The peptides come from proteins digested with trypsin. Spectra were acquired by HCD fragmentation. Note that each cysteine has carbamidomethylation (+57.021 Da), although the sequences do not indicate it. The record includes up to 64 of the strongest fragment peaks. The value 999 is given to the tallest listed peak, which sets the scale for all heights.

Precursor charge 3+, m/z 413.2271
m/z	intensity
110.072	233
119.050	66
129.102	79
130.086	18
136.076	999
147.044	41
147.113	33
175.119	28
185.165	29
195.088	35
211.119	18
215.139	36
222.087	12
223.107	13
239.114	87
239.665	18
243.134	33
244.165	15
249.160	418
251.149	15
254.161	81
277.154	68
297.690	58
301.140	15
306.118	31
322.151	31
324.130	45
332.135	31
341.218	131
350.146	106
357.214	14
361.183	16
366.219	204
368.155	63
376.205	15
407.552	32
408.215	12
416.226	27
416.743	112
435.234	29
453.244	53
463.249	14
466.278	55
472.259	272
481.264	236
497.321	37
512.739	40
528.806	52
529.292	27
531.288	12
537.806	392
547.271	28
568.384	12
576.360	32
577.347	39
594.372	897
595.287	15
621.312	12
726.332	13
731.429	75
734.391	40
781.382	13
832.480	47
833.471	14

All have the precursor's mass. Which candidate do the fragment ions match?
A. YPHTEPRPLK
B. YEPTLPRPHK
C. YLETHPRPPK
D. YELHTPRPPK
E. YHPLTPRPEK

YLETHPRPPK, candidate C. b and y ion matches: 2 for A, 2 for B, 14 for C, 10 for D and 2 for E.

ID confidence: 99%
Assignments:
  110.072 Imm-H
  129.102 y1-H2O
  130.086 y1-NH3
  136.076 Imm-Y
  147.113 y1
  211.119 TH-CO internal
  215.139 LE-CO internal
  239.114 TH internal
  243.134 LE internal
  244.165 y2
  249.160 y4 2+
  254.161 PR internal
  277.154 b2
  297.690 y5 2+
  341.218 y3
  350.146 ETH-H2O internal
  366.219 y6 2+
  368.155 ETH internal
  407.552 p-NH3 3+
  416.743 y7 2+
  472.259 y8-H2O 2+
  481.264 y8 2+
  497.321 y4
  528.806 y9-H2O 2+
  529.292 y9-NH3 2+
  537.806 y9 2+
  577.347 y5-NH3
  594.372 y5
  731.429 y6
  832.480 y7